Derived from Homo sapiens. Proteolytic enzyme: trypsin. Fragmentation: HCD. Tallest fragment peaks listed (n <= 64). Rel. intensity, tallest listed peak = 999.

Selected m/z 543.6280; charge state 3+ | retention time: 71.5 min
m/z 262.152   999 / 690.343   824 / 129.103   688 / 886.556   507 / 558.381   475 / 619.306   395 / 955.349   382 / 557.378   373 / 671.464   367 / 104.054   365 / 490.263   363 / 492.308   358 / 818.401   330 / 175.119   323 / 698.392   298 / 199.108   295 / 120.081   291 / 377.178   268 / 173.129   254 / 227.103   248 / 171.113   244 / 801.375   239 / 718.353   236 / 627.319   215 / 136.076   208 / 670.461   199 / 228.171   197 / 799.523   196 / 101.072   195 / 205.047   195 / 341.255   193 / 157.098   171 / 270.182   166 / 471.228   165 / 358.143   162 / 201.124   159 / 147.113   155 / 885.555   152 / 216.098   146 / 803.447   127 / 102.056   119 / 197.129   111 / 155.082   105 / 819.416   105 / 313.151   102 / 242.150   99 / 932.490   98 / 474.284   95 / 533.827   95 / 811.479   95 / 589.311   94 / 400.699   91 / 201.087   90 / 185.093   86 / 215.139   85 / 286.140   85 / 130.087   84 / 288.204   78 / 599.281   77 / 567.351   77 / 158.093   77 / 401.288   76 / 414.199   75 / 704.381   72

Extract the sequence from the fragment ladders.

Neutral precursor mass: 1627.862 Da, from m/z 543.6280 at charge 3+.

From a start of water plus a proton (19.018), the y ions read from the C-terminal end:
y1 175.119: +156.101 = R
y2 262.152: +87.033 = S
y3 377.178: +115.026 = D
y4 490.263: +113.085 = L/I
y5 619.306: +129.043 = E
y6 690.343: +71.037 = A
y7 818.401: +128.058 = Q
The gap from the last y ion to the whole peptide (MH+) is 810.47, which corresponds to a gap (residues unknown)

Take a proton (1.007) as the start and read the b series from the N-terminus:
b2 228.171: +227.164 = perhaps K + V (order unknown)
b3 341.255: +113.084 = L/I
b5 567.351: +226.096 = perhaps E + P (order unknown)
b6 698.392: +131.041 = M
b7 811.479: +113.087 = L/I

The steps fix <gap 227.164>L<gap 226.096>MLQAELDSR, where a mass stands for residues that they leave open. Each L may be isoleucine.

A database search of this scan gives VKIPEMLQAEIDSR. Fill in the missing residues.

227.164: VK, 227.163 by calculation
226.096: PE, 226.095 by calculation
Total: 1627.860 Da calculated, 1627.862 Da from the precursor.

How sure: 99%
Interpreted peaks:
* 175.119 = y1
* 262.152 = y2
* 377.178 = y3
* 490.263 = y4
* 619.306 = y5
* 690.343 = y6
* 818.401 = y7
* 228.171 = b2
* 341.255 = b3
* 567.351 = b5
* 698.392 = b6
* 811.479 = b7
* 158.093 = y1-NH3
* 801.375 = y7-NH3
* 400.699 = y7-H2O 2+
* 358.143 = int PEM
* 471.228 = int IPEM
* 101.072 = imm Q
* 102.056 = imm E
* 104.054 = imm M